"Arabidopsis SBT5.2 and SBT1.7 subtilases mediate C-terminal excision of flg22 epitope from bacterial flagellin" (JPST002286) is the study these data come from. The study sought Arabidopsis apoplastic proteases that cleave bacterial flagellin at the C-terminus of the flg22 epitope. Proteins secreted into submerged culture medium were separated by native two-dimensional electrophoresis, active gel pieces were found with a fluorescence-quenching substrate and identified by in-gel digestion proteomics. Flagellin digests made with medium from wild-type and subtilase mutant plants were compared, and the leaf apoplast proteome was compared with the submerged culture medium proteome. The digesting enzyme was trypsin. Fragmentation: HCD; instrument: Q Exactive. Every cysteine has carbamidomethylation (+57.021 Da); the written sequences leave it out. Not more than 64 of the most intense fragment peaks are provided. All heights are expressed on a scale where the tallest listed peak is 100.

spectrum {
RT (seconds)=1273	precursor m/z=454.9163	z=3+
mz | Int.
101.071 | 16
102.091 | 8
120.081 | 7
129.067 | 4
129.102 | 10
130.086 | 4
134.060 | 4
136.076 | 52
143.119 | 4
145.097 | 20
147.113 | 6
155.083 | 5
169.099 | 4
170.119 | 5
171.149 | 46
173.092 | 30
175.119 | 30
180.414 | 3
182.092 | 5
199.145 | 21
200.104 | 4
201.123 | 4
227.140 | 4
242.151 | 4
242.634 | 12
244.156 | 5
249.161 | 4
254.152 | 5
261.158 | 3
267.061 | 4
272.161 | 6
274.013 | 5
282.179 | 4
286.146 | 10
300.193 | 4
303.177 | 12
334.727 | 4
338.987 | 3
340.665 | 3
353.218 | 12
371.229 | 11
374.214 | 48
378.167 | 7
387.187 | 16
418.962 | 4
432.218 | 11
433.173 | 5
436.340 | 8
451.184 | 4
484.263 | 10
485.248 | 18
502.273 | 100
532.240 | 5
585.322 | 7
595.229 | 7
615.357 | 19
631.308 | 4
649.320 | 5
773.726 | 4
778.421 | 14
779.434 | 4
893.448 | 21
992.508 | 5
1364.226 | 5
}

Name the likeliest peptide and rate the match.
VVTAVDYIQAQR (0.99)

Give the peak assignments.
502.273: y4
136.076: imm(Y)
374.214: y3
171.149: a2
173.092: TA internal
175.119: y1
893.448: y7
199.145: b2
145.097: TA-CO internal
615.357: y5
485.248: y4-NH3
387.187: TAVD internal
101.071: imm(Q)
778.421: y6
353.218: b4-H2O
303.177: y2
371.229: b4
484.263: y4-H2O
585.322: b6
378.167: VDY internal
272.161: VTA internal
992.508: y8
155.083: TA-H2O internal
254.152: VTA-H2O internal
242.151: IQ internal
300.193: b3
282.179: b3-H2O
200.104: QA internal
201.123: VT internal

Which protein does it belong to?
Amidase family protein (At5g07360, F4K6N3, Arabidopsis thaliana), residues 528 to 539 (other genes whose proteins hold it: 4).

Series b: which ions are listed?
b2, b3, b4 and b6.

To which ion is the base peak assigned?
What appears at m/z 502.273 is y4, namely the last 4 residues (QAQR), charge 1+.

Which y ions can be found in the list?
y1, y2, y3, y4, y5, y6, y7 and y8.